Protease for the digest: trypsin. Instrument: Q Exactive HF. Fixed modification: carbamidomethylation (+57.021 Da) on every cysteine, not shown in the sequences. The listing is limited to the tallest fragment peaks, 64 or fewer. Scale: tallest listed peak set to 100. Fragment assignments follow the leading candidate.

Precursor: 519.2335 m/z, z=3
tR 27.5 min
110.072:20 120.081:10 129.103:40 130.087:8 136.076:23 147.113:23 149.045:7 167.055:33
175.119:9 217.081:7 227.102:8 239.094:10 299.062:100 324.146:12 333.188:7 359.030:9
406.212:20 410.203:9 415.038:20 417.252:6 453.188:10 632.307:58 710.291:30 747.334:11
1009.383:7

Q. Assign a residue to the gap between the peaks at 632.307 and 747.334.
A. The residue mass of aspartate (D) is 115.027, which matches the gap of 115.027.

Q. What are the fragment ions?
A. 147.113: y(1) | 406.212: y(4) | 632.307: y(6) | 747.334: y(7) | 324.146: b(2) | 453.188: b(3) | 710.291: b(6) | 129.103: y(1)-H2O | 130.087: y(1)-NH3 | 227.102: internal-PE | 110.072: imm. H

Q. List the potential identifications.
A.
1. WHEAEGVDPEAGMK: almost certain

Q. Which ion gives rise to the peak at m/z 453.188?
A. The peak at m/z 453.188 belongs to b(3), i.e. the first 3 residues (WHE), charge 1+.

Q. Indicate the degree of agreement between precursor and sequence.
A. Calculated m/z: 519.2330; error: +0.9 ppm.

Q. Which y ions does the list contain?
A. y1, y4, y6 and y7.